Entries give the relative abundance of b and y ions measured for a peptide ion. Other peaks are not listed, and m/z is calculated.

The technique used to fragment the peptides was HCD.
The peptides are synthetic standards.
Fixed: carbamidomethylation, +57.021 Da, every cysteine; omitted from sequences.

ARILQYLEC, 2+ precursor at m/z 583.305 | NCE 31
(179.048,100) [y1]
(308.091,16) [y2]
(373.221,21) [b6²⁺]
(454.314,10) [b4]
(582.372,50) [b5]
(745.436,76) [b6]
(858.520,72) [b7]
(987.562,94) [b8]

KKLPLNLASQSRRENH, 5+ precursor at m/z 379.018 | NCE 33
(129.102,50) [b2²⁺]
(156.077,100) [y1]
(234.171,6) [b4²⁺]
(257.197,4) [b2]
(270.120,4) [y2]
(309.490,1) [y7³⁺]
(338.501,11) [y8³⁺]
(362.180,32) [y9³⁺]
(370.281,10) [b3]
(399.702,3) [y6²⁺]
(399.874,4) [y10³⁺]
(463.731,8) [y7²⁺]
(507.247,65) [y8²⁺]
(542.766,75) [y9²⁺]
(555.263,1) [y4]
(580.418,1) [b5]
(599.308,14) [y10²⁺]
(656.329,7) [y11²⁺]
(712.871,2) [y12²⁺]
(798.397,1) [y6]

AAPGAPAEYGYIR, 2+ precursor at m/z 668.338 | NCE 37
(143.081,2) [b2]
(175.119,10) [y1]
(240.134,1) [b3]
(288.203,2) [y2]
(297.156,11) [b4]
(368.193,4) [b5]
(451.266,1) [y3]
(484.745,17) [y8²⁺]
(508.288,10) [y4]
(520.264,1) [y9²⁺]
(597.301,3) [y11²⁺]
(671.351,25) [y5]
(800.394,18) [y6]
(871.431,23) [y7]
(968.484,100) [y8]
(1039.521,9) [y9]
(1096.542,29) [y10]
(1193.595,6) [y11]

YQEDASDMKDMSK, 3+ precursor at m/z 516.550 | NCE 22
(147.113,1) [y1]
(234.145,1) [y2]
(292.129,27) [b2]
(304.657,1) [y5²⁺]
(365.185,4) [y3]
(370.177,14) [y6²⁺]
(421.172,3) [b3]
(427.691,1) [y7²⁺]
(471.207,1) [y8²⁺]
(480.212,2) [y4]
(506.726,10) [y9²⁺]
(536.199,2) [b4]
(564.239,11) [y10²⁺]
(592.232,3) [b10²⁺]
(607.236,1) [b5]
(608.307,1) [y5]
(628.760,100) [y11²⁺]
(692.790,20) [y12²⁺]
(694.268,1) [b6]
(739.348,1) [y6]
(809.295,4) [b7]
(854.375,1) [y7]
(941.407,1) [y8]

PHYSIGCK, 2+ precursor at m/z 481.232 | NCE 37
(147.113,83) [y1]
(235.119,100) [b2]
(307.143,26) [y2]
(364.165,79) [y3]
(432.705,41) [y7²⁺]
(477.249,26) [y4]
(564.281,44) [y5]
(655.320,36) [b6]
(727.344,53) [y6]
(864.403,18) [y7]

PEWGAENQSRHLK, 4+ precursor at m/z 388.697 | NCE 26
(147.113,16) [y1]
(227.103,20) [b2]
(260.197,8) [y2]
(294.835,3) [y7³⁺]
(320.698,11) [y5²⁺]
(361.528,3) [y9³⁺]
(384.727,14) [y6²⁺]
(397.256,2) [y3]
(413.182,9) [b3]
(441.749,97) [y7²⁺]
(469.225,4) [b12³⁺]
(470.203,99) [b4]
(506.270,100) [y8²⁺]
(541.241,30) [b5]
(541.789,17) [y9²⁺]
(570.299,10) [y10²⁺]
(640.389,9) [y5]
(670.283,5) [b6]
(768.448,2) [y6]

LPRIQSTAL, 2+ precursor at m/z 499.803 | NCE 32
(132.102,98) [y1]
(203.139,73) [y2]
(211.144,5) [b2]
(304.698,26) [b5²⁺]
(348.214,9) [b6²⁺]
(367.245,14) [b3]
(480.329,9) [b4]
(608.388,56) [b5]
(695.420,30) [b6]
(788.462,9) [y7]
(796.468,89) [b7]
(867.505,100) [b8]
(885.515,39) [y8]

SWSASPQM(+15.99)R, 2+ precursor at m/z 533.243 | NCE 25
(175.119,1) [y1]
(274.119,57) [b2]
(317.652,2) [y5²⁺]
(322.154,1) [y2]
(361.151,9) [b3]
(396.687,3) [y7²⁺]
(432.188,3) [b4]
(450.213,1) [y3]
(489.727,3) [y8²⁺]
(519.220,3) [b5]
(547.266,30) [y4]
(634.298,28) [y5]
(705.335,23) [y6]
(792.367,100) [y7]

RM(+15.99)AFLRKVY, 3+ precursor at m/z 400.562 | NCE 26
(182.081,82) [y1]
(281.150,5) [y2]
(304.144,3) [b2]
(339.719,2) [y5²⁺]
(375.181,15) [b3]
(396.221,8) [b6²⁺]
(409.245,2) [y3]
(448.771,2) [y7²⁺]
(460.268,61) [b7²⁺]
(509.803,100) [b8²⁺]
(522.249,7) [b4]
(565.346,8) [y4]
(678.430,13) [y5]
(825.498,3) [y6]
(896.535,2) [y7]

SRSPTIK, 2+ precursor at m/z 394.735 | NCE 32
(147.113,64) [y1]
(244.140,10) [b2]
(260.197,14) [y2]
(265.140,4) [b5²⁺]
(331.172,15) [b3]
(361.245,1) [y3]
(458.297,3) [y4]
(529.273,100) [b5]
(545.329,6) [y5]
(642.357,28) [b6]

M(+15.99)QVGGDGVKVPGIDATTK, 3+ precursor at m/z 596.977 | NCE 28
(147.113,4) [y1]
(248.160,4) [y2]
(276.101,27) [b2]
(375.170,15) [b3]
(401.719,32) [y8²⁺]
(420.245,6) [y4]
(451.253,2) [y9²⁺]
(494.250,14) [b10²⁺]
(515.301,5) [y10²⁺]
(535.272,2) [y5]
(593.346,10) [y12²⁺]
(604.240,2) [b6]
(648.356,2) [y6]
(661.261,2) [b7]
(679.370,5) [y14²⁺]
(685.343,1) [b14²⁺]
(705.378,11) [y7]
(707.880,70) [y15²⁺]
(757.415,73) [y16²⁺]
(760.329,15) [b8]
(802.430,100) [y8]
(821.444,7) [y17²⁺]
(888.424,4) [b9]
(901.499,14) [y9]
(987.493,4) [b10]
(1029.594,6) [y10]

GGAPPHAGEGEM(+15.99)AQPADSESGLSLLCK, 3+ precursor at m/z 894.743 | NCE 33
(115.050,3) [b2]
(147.113,10) [y1]
(186.087,18) [b3]
(283.140,15) [b4]
(307.143,68) [y2]
(380.193,4) [b5]
(420.228,33) [y3]
(480.712,15) [b11²⁺]
(517.252,13) [b6]
(533.312,19) [y4]
(554.230,48) [b12²⁺]
(588.289,23) [b7]
(589.748,16) [b13²⁺]
(620.344,44) [y5]
(645.310,5) [b8]
(653.778,5) [b14²⁺]
(688.840,37) [y13²⁺]
(702.304,2) [b15²⁺]
(733.428,9) [y6]
(774.353,19) [b9]
(790.449,25) [y7]
(831.374,10) [b10]
(877.481,41) [y8]
(960.417,44) [b11]
(1006.524,13) [y9]
(1093.556,26) [y10]
(1107.452,12) [b12]
(1178.490,23) [b13]
(1208.583,28) [y11]
(1279.620,16) [y12]
(1306.548,28) [b14]
(1376.673,100) [y13]

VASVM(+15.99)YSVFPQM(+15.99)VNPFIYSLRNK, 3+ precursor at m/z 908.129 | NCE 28
(147.113,8) [y1]
(171.113,25) [b2]
(258.145,25) [b3]
(357.213,9) [b4]
(504.249,16) [b5]
(569.324,23) [y9²⁺]
(626.346,16) [y10²⁺]
(754.344,10) [b7]
(780.436,36) [y6]
(853.412,27) [b8]
(861.953,100) [y14²⁺]
(935.488,88) [y15²⁺]
(1000.481,17) [b9]
(1028.538,32) [y17²⁺]
(1110.070,27) [y18²⁺]
(1137.641,41) [y9]
(1183.587,27) [y19²⁺]
(1251.684,28) [y10]
(1722.900,14) [y14]

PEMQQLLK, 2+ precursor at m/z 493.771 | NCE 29
(147.113,37) [y1]
(227.103,61) [b2]
(260.197,20) [y2]
(358.143,8) [b3]
(373.281,10) [y3]
(486.202,12) [b4]
(501.340,12) [y4]
(614.260,26) [b5]
(629.398,18) [y5]
(727.344,22) [b6]
(760.439,100) [y6]
(840.428,3) [b7]
(889.481,84) [y7]